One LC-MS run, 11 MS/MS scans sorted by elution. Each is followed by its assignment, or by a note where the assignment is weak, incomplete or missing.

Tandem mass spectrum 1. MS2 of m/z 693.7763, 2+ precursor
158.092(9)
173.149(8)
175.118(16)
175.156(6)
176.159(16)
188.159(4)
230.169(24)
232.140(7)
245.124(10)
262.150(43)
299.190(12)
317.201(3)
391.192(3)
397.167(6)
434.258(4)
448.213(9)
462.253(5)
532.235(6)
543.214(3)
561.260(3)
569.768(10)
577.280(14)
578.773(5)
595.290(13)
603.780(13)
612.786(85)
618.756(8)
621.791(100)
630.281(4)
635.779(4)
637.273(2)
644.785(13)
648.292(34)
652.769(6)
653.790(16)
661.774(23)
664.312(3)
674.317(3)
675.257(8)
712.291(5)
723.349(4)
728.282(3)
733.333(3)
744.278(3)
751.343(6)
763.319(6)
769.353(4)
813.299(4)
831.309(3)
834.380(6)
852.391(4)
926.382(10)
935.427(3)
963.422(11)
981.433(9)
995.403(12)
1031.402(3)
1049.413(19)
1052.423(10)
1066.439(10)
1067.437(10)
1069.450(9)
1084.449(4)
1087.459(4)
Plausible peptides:
  (tmt)-S(ph)YDSSM(ox)ESR | 99%
Modified residues: a TMT 6/10/11-plex tag on the N-terminus, phosphorylation on S1 and oxidation on M6 | Calculated monoisotopic mass: 1385.5373 Da | Explained intensity: 35% | Cleavages seen: 5 of 8
Ion assignments:
- 158.092: y1-17
- 175.118: y1
- 230.169: cleaved tag
- 245.124: y2-17
- 262.150: y2
- 391.192: y3
- 397.167: b1
- 462.253: b2-98
- 532.235: a2
- 561.260: y5-64
- 577.280: b3-98
- 644.785: parent-98^2
- 648.292: y6-64
- 661.774: parent-64^2
- 664.312: b4-98
- 675.257: b3
- 712.291: y6
- 744.278: b4-18
- 751.343: b5-98
- 763.319: y7-64
- 831.309: b5-18
- 926.382: y8-64

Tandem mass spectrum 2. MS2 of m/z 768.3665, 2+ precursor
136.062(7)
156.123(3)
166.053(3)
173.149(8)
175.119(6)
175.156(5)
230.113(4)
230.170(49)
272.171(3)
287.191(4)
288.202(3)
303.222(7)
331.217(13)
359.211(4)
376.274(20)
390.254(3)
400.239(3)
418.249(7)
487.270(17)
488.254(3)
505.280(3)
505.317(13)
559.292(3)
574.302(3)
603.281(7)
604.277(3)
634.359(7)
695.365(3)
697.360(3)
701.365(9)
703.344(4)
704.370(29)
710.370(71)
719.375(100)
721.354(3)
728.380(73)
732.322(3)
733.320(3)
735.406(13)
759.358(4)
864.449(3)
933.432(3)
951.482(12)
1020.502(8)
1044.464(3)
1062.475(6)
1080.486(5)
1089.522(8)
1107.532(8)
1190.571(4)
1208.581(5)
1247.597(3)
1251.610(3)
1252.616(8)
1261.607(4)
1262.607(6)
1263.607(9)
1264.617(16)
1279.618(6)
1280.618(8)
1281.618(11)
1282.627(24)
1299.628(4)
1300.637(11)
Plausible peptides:
  (tmt)-TSS(ph)SETEEK(tmt) | 55%
  (tmt)-TSSS(ph)ETEEK(tmt) | 40%
Positional isomers that this scan does not fully resolve.
Ion assignments, assuming the first:
- 230.170: cleaved tag
- 303.222: a1
- 331.217: b1
- 376.274: y1
- 390.254: a2
- 400.239: b2-18
- 418.249: b2
- 487.270: b3-98
- 505.317: y2
- 574.302: b4-98
- 634.359: y3
- 703.344: b5-98
- 719.375: parent-98^2
- 735.406: y4
- 759.358: parent-18^2
- 864.449: y5
- 933.432: b7-98
- 951.482: y6
- 1020.502: y7-98
- 1062.475: b8-98
- 1107.532: y8-98

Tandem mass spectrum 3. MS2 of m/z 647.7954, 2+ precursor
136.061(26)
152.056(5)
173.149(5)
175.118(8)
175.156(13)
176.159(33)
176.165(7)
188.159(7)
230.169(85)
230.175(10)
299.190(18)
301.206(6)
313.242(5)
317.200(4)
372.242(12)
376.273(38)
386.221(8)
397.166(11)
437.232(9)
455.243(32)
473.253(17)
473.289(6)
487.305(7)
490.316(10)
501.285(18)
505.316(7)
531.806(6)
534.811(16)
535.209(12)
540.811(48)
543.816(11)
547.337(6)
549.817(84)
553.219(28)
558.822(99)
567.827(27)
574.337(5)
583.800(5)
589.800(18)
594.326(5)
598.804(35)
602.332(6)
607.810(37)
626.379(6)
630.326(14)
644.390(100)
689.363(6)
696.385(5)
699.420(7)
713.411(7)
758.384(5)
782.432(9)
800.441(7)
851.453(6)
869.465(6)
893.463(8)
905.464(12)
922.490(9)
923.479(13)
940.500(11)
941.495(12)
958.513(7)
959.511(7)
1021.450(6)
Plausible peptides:
  (tmt)-S(ph)SS(ph)PGNK(tmt) | 95%
  (tmt)-SS(ph)S(ph)PGNK(tmt) | 5%
Positional isomers that this scan does not fully resolve.
Modified residues: a TMT 6/10/11-plex tag on the N-terminus, phosphorylation on S1, phosphorylation on S3 and a TMT 6/10/11-plex tag on K7 | Calculated monoisotopic mass: 1293.5773 Da | Explained intensity: 31% | Cleavages seen: 5 of 6
Ion assignments, assuming the first:
- 230.169: cleaved tag
- 376.273: y1
- 386.221: b2-98
- 397.166: b1
- 473.289: y2-17
- 490.316: y2
- 547.337: y3
- 553.219: b3-98
- 598.804: parent-98^2
- 626.379: y4-18
- 644.390: y4
- 713.411: y5-98
- 800.441: y6-98

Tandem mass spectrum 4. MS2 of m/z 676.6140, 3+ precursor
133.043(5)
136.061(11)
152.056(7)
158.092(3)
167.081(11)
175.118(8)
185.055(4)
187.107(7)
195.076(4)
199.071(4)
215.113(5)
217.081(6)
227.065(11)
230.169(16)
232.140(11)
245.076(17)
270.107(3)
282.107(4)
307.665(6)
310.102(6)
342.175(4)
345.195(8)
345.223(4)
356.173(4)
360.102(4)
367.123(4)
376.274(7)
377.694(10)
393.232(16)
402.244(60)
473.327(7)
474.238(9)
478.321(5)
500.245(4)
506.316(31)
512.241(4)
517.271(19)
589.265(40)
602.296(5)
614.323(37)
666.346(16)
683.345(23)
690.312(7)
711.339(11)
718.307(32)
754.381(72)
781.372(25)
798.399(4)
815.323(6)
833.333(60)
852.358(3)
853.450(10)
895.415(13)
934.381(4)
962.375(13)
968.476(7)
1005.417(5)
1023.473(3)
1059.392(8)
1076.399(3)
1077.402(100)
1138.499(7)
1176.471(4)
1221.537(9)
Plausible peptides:
  (tmt)-DEDEDEDVAS(ph)PDGLGR | 99%
Modified residues: a TMT 6/10/11-plex tag on the N-terminus and phosphorylation on S10 | Calculated monoisotopic mass: 2026.8207 Da | Explained intensity: 73% | Cleavages seen: 14 of 15
Ion assignments:
- 158.092: y1-17
- 175.118: y1
- 215.113: y2-17
- 217.081: internal ED-28
- 227.065: internal ED-18
- 230.169: cleaved tag
- 232.140: y2
- 245.076: internal ED
- 270.107: internal PDG
- 307.665: y6^2
- 342.175: y7-98^2
- 345.195: b1
- 345.223: y3
- 360.102: internal DED
- 377.694: y8-98^2
- 402.244: y4
- 474.238: b2
- 500.245: y5-17
- 517.271: y5
- 589.265: b3
- 614.323: y6
- 683.345: y7-98
- 690.312: a4
- 718.307: b4
- 754.381: y8-98
- 815.323: b5-18
- 833.333: b5
- 852.358: y8
- 853.450: y9-98
- 934.381: a6
- 962.375: b6
- 968.476: y10-98
- 1059.392: b7-18
- 1077.402: b7
- 1176.471: b8

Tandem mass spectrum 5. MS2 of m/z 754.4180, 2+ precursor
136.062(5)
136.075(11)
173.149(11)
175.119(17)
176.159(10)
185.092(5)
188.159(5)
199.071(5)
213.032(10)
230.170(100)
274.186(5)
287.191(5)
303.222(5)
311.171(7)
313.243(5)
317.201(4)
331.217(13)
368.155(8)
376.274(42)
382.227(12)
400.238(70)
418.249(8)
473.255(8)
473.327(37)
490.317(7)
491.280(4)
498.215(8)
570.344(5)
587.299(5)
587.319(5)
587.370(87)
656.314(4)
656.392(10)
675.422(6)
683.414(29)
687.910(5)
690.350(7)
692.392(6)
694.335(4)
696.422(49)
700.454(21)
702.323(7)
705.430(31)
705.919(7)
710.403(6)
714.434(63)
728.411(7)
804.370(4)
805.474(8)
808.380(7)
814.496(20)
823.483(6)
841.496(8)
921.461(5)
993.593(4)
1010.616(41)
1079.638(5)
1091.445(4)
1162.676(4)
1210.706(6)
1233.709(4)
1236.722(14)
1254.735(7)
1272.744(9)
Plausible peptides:
  (tmt)-TS(ph)PVNLPNK(tmt) | 99%
Modified residues: a TMT 6/10/11-plex tag on the N-terminus, phosphorylation on S2 and a TMT 6/10/11-plex tag on K9 | Calculated monoisotopic mass: 1506.8213 Da | Explained intensity: 52% | Cleavages seen: 7 of 8
Ion assignments:
- 230.170: cleaved tag
- 303.222: a1
- 311.171: internal PVN
- 331.217: b1
- 376.274: y1
- 400.238: b2-98
- 490.317: y2
- 498.215: b2
- 570.344: y3-17
- 587.370: y3
- 694.335: b4
- 700.454: y4
- 705.430: parent-98^2
- 710.403: b5-98
- 808.380: b5
- 814.496: y5
- 823.483: b6-98
- 921.461: b6
- 993.593: y7-17
- 1010.616: y7
- 1079.638: y8-98

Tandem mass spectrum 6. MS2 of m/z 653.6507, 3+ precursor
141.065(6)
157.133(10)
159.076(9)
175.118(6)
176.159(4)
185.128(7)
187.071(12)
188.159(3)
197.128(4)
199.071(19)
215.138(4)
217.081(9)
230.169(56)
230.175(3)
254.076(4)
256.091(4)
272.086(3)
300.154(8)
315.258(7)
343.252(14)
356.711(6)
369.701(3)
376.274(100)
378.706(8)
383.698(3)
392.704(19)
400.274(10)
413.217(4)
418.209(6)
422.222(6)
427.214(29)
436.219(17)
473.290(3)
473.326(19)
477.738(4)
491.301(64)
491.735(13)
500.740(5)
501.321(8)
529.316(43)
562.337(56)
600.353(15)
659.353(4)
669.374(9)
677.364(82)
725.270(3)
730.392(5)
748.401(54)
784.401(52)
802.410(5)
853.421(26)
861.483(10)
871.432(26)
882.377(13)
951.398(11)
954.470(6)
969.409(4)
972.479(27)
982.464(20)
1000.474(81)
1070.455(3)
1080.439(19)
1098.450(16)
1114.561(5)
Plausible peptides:
  (tmt)-LGEAS(ph)DSELADADK(tmt) | 99%
Modified residues: a TMT 6/10/11-plex tag on the N-terminus, phosphorylation on S5 and a TMT 6/10/11-plex tag on K14 | Calculated monoisotopic mass: 1957.9287 Da | Explained intensity: 75% | Cleavages seen: 12 of 13
Ion assignments:
- 157.133: internal LA-28
- 159.076: internal GE-28
- 185.128: internal LA
- 187.071: internal GE
- 199.071: internal SE-18
- 217.081: internal SE
- 230.169: cleaved tag
- 300.154: internal LAD
- 315.258: a1
- 343.252: b1
- 376.274: y1
- 400.274: b2
- 473.290: y2-18
- 491.301: y2
- 501.321: a3
- 529.316: b3
- 562.337: y3
- 600.353: b4
- 659.353: y4-18
- 669.374: b5-98
- 677.364: y4
- 730.392: y5-18
- 748.401: y5
- 784.401: b6-98
- 861.483: y6
- 871.432: b7-98
- 882.377: b6
- 951.398: b7-18
- 969.409: b7
- 1000.474: b8-98
- 1070.455: a8
- 1080.439: b8-18
- 1098.450: b8

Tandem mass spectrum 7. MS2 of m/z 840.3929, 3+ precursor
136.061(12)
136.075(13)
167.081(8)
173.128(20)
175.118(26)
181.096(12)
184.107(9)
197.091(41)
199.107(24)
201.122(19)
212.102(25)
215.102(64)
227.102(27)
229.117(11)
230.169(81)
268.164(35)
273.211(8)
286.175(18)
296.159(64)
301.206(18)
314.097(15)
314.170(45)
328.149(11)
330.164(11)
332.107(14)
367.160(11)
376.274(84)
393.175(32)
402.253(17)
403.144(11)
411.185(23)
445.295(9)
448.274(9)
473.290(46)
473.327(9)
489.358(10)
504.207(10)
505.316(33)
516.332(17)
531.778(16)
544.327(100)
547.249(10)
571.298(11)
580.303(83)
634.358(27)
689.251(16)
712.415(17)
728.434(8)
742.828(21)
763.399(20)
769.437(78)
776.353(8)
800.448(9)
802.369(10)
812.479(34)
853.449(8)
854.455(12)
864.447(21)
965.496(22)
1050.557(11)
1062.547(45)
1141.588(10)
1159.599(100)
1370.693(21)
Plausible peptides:
  (ac)-ATVEPETTPT(ph)PNPPTTEEEK(tmt) | 65%
  (ac)-ATVEPETT(ph)PTPNPPTTEEEK(tmt) | 25%
  (ac)-ATVEPET(ph)TPTPNPPTTEEEK(tmt) | 5%
Positional isomers that this scan does not fully resolve.
Ion assignments, assuming the first:
- 173.128: internal TV-28
- 181.096: internal TP-18
- 184.107: internal PN-28
- 197.091: b2-18
- 199.107: internal TP
- 201.122: internal TV
- 212.102: internal PN
- 215.102: b2
- 227.102: internal EP
- 229.117: internal VE
- 230.169: cleaved tag
- 286.175: a3
- 296.159: b3-18
- 314.170: b3
- 328.149: internal PET
- 330.164: internal TVE
- 376.274: y1
- 505.316: y2
- 531.778: y7^2
- 571.298: y8-18^2
- 580.303: y8^2
- 634.358: y3
- 763.399: y4
- 776.353: y11^2
- 864.447: y5
- 965.496: y6
- 1062.547: y7
- 1141.588: y8-18
- 1159.599: y8
- 1370.693: y10

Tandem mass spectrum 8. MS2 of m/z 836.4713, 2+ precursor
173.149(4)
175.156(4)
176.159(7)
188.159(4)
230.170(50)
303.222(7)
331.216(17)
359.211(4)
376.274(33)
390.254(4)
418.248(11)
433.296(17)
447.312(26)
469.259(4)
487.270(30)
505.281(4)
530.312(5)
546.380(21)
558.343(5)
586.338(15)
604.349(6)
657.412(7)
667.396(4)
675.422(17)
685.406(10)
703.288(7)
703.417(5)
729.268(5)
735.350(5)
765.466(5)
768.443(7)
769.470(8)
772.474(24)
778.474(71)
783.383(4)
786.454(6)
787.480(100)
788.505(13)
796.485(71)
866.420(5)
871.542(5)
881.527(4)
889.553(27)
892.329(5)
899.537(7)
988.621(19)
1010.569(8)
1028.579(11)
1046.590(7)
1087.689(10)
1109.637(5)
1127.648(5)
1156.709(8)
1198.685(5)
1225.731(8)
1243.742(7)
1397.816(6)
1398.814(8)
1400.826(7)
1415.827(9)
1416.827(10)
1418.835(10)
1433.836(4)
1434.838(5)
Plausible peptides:
  (tmt)-TSS(ph)VVTLEVAK(tmt) | 99%
Modified residues: a TMT 6/10/11-plex tag on the N-terminus, phosphorylation on S3 and a TMT 6/10/11-plex tag on K11 | Calculated monoisotopic mass: 1670.9261 Da | Explained intensity: 56% | Cleavages seen: 10 of 10
Ion assignments:
- 230.170: cleaved tag
- 303.222: a1
- 331.216: b1
- 376.274: y1
- 390.254: a2
- 418.248: b2
- 447.312: y2
- 487.270: b3-98
- 546.380: y3
- 586.338: b4-98
- 657.412: y4-18
- 675.422: y4
- 685.406: b5-98
- 783.383: b5
- 786.454: b6-98
- 787.480: parent-98^2
- 788.505: y5
- 866.420: b6-18
- 871.542: y6-18
- 889.553: y6
- 899.537: b7-98
- 988.621: y7
- 1028.579: b8-98
- 1087.689: y8
- 1127.648: b9-98
- 1156.709: y9-98
- 1198.685: b10-98
- 1243.742: y10-98

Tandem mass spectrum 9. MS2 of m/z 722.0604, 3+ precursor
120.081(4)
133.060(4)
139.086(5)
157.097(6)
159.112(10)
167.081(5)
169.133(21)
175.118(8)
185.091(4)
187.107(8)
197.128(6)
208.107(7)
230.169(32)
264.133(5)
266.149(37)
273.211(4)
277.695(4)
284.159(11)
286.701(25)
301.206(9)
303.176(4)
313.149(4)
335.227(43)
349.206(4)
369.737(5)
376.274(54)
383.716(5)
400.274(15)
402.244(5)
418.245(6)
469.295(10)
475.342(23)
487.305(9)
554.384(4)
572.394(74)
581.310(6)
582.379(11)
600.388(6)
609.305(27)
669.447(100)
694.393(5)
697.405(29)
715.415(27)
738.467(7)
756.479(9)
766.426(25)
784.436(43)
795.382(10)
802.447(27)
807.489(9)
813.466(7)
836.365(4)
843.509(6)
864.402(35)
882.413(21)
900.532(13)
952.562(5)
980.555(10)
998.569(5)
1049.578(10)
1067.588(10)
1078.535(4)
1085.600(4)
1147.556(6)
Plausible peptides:
  (tmt)-AVSLDS(ph)PVSVGSSPPVK(tmt) | 70%
  (tmt)-AVS(ph)LDSPVSVGSSPPVK(tmt) | 30%
Positional isomers that this scan does not fully resolve.
Ion assignments, assuming the first:
- 157.097: internal VG
- 159.112: internal VS-28
- 167.081: internal SP-18
- 169.133: internal PV-28
- 185.091: internal SP
- 187.107: internal VS
- 197.128: internal PV
- 230.169: cleaved tag
- 266.149: internal PVS-18
- 273.211: a1
- 284.159: internal PVS
- 286.701: y3^2
- 301.206: b1
- 335.227: y4^2
- 369.737: y5-18^2
- 376.274: y1
- 400.274: b2
- 469.295: b3-18
- 475.342: y2
- 487.305: b3
- 554.384: y3-18
- 572.394: y3
- 582.379: b4-18
- 600.388: b4
- 669.447: y4
- 697.405: b5-18
- 715.415: b5
- 738.467: y5-18
- 756.479: y5
- 784.436: b6-98
- 843.509: y6
- 864.402: b6-18
- 882.413: b6
- 900.532: y7
- 980.555: b8-98
- 1067.588: b9-98
- 1078.535: b8
- 1147.556: b9-18

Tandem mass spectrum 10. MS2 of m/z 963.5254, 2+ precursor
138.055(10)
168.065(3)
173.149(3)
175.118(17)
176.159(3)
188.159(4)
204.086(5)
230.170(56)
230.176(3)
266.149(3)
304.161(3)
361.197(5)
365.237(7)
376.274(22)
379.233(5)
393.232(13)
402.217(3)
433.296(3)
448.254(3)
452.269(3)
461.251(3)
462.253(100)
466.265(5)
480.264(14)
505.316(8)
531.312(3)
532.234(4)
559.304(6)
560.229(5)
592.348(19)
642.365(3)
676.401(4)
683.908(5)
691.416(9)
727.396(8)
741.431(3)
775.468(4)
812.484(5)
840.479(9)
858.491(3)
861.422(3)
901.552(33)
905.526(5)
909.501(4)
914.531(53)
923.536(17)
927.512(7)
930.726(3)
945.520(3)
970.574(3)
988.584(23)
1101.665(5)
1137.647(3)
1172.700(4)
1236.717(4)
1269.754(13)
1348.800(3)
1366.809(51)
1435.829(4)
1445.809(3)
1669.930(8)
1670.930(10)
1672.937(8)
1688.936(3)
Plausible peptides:
  (tmt)-YS(ph)PPAISPLVSEK(tmt) | 99%
Modified residues: a TMT 6/10/11-plex tag on the N-terminus, phosphorylation on S2 and a TMT 6/10/11-plex tag on K13 | Calculated monoisotopic mass: 1925.0317 Da | Explained intensity: 74% | Cleavages seen: 11 of 12
Ion assignments:
- 230.170: cleaved tag
- 266.149: internal PPA
- 365.237: a1
- 376.274: y1
- 379.233: internal PPAI
- 393.232: b1
- 462.253: b2-98
- 466.265: internal PPAIS
- 505.316: y2
- 532.234: a2
- 559.304: b3-98
- 560.229: b2
- 592.348: y3
- 683.908: y11^2
- 691.416: y4
- 727.396: b5-98
- 840.479: b6-98
- 901.552: y6
- 914.531: parent-98^2
- 927.512: b7-98
- 970.574: y7-18
- 988.584: y7
- 1101.665: y8
- 1137.647: b9-98
- 1172.700: y9
- 1236.717: b10-98
- 1269.754: y10
- 1348.800: y11-18
- 1366.809: y11
- 1435.829: y12-98

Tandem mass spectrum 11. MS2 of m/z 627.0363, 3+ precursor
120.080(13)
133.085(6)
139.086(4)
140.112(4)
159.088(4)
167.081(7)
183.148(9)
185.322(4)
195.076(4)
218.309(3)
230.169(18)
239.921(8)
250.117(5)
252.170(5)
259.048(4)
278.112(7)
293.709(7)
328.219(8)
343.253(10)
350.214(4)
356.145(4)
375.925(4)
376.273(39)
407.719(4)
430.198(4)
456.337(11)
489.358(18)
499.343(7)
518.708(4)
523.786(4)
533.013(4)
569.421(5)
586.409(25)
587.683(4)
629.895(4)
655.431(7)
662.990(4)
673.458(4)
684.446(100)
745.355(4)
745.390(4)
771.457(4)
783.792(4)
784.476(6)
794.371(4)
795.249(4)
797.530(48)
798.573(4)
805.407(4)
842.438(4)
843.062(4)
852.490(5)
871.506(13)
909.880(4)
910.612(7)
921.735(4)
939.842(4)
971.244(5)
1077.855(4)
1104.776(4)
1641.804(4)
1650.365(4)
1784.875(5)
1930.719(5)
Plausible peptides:
  (tmt)-IILDLISES(ph)PIK(tmt) | 99%
Modified residues: a TMT 6/10/11-plex tag on the N-terminus, phosphorylation on S9 and a TMT 6/10/11-plex tag on K12 | Calculated monoisotopic mass: 1878.0885 Da | Explained intensity: 59% | Cleavages seen: 9 of 11
Ion assignments:
- 230.169: cleaved tag
- 293.709: y3^2
- 328.219: y4-98^2
- 343.253: b1
- 376.273: y1
- 456.337: b2
- 489.358: y2
- 569.421: b3
- 586.409: y3
- 655.431: y4-98
- 684.446: b4
- 784.476: y5-98
- 797.530: b5
- 871.506: y6-98
- 910.612: b6

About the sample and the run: Sample: Homo sapiens. Sample details: material: cells; medium: IMDM with GlutaMAX and 10% fetal bovine serum; extract: pSer/pThr phosphopeptides (Ti4+-IMAC). The proteins underwent trypsin digestion. The peptide ions were fragmented by HCD; the mass spectrometer was Q Exactive Plus.